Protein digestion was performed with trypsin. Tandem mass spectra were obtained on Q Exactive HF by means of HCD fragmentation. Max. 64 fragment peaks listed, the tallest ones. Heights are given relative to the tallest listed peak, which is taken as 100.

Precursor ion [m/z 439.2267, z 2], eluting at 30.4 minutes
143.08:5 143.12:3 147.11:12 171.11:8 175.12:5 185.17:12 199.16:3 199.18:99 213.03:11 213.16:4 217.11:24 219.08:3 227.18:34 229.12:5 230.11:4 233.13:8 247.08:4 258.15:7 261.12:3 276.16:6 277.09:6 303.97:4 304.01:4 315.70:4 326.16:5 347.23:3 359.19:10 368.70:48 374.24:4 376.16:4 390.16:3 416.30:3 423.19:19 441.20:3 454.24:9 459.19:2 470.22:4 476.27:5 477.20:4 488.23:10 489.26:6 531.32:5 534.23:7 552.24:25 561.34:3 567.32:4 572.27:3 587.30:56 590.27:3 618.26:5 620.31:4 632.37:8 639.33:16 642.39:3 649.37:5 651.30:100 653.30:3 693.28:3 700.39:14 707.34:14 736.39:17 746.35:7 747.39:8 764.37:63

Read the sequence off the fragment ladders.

Precursor m/z 439.2267 at 2+ works out to 876.439 Da neutral mass.

y ladder, starting at 19.018 for water plus a proton, read from the C-terminus:
y1 147.11: +128.09 = K
y3 374.24: +227.13 = a mass that would fit A + R, or L/I + N, or Q + V
y4 489.26: +115.02 = D
y5 620.31: +131.05 = M
y6 707.34: +87.03 = S
The last y ion falls 170.11 short of MH+, which corresponds to a mass that would fit A + V, or G + L/I

From the N-terminus, the b series, with one proton (1.007) as its origin:
b2 171.11: +170.10 = a mass that would fit A + V, or G + L/I
b3 258.15: +87.04 = S
b 618.26: +360.11 = an open gap
From the last b ion to the whole peptide (MH+ - H2O): 241.18 = a mass that would fit K + L/I

Given the precursor mass, the b ion at 618.26 and the y ion at 374.24 break bonds that are 114.05 apart: N
Given the precursor mass, the b ion at 618.26 and the y ion at 147.11 break bonds that are 113.08 apart: L/I

The steps fix [170.10]SMDNLK, where a mass stands for residues that they leave open. Each L may be isoleucine.

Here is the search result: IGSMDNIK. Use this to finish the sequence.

170.10 = IG (calculated 170.106)
Calculated mass 876.438 Da; observed 876.439 Da.

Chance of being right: 0.99
Identified fragments:
143.12,a2
147.11,y1
171.11,b2
258.15,b3
374.24,y3
489.26,y4
618.26,b6
620.31,y5
707.34,y6
746.35,y7-H2O